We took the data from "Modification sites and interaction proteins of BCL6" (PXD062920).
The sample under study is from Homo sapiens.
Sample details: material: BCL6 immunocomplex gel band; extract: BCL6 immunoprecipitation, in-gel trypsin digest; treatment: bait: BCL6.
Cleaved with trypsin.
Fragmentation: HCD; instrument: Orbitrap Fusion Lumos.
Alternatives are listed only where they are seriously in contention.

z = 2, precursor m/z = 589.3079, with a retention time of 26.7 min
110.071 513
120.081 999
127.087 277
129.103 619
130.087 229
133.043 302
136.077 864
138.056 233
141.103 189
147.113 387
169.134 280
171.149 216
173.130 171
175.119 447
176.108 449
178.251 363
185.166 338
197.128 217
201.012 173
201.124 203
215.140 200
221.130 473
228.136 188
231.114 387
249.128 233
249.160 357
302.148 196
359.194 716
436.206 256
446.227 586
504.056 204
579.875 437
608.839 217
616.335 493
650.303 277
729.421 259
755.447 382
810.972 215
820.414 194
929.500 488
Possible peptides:
1) FTAELGLSPDK [99%]
Theoretical neutral mass: 1176.6027 Da
Explained intensity: 43%
Bond coverage: 6 of 10
Labelled peaks: 147.113: y1; 359.194: y3; 446.227: y4; 616.335: y6; 729.421: y7; 929.500: y9; 249.128: b2; 129.103: y1-H2O; 130.087: y1-NH3; 231.114: b2-H2O; 302.148: b3-H2O; 221.130: a2; 120.081: immonium F